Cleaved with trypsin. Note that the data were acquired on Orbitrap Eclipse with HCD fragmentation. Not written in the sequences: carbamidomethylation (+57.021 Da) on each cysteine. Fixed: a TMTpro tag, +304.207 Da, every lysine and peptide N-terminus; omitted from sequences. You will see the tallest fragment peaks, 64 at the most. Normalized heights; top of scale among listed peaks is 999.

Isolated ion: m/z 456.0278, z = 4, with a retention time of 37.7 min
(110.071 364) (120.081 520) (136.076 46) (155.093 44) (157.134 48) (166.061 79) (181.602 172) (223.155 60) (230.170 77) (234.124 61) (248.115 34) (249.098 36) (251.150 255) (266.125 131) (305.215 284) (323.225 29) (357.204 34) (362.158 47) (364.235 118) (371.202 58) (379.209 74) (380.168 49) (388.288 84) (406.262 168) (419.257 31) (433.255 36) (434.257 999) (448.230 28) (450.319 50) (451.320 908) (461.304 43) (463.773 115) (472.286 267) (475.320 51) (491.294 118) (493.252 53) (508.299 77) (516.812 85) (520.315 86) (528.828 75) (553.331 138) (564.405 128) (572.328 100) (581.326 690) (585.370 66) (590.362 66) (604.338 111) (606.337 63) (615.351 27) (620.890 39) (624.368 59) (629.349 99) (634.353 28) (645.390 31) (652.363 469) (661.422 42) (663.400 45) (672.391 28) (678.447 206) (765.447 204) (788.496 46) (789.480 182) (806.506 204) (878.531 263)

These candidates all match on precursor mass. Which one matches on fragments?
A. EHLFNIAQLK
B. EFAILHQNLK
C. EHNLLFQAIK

B
Matched b and y ions stand at 4 for A, 16 for B and 4 for C.

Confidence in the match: 0.99
Assignments:
y1 +K: 451.320
y2 +L: 564.405
y3 +N: 678.447
y4 +Q: 806.506
y5 2+ +H: 472.286
y6 2+ +L: 528.828
y7 2+ +I: 585.370
y8 2+ +A: 620.890
b1 +E: 434.257
b2 +F: 581.326
b3 +A: 652.363
b4 +I: 765.447
b5 +L: 878.531
b6 2+ +H: 508.299
b7 2+ +Q: 572.328
b8 2+ +N: 629.349
y3-NH3: 661.422
y4-H2O: 788.496
y4-NH3: 789.480
y5-NH3 2+: 463.773
y6-NH3 2+: 520.315
b3-H2O: 634.353
a1: 406.262
a2: 553.331
a3: 624.368
LH-CO internal: 223.155
LH internal: 251.150
HQ internal: 266.125
ILH internal: 364.235
LHQ internal: 379.209
HQN internal: 380.168
LHQN internal: 493.252
H immonium: 110.071
F immonium: 120.081
intact tag: 305.215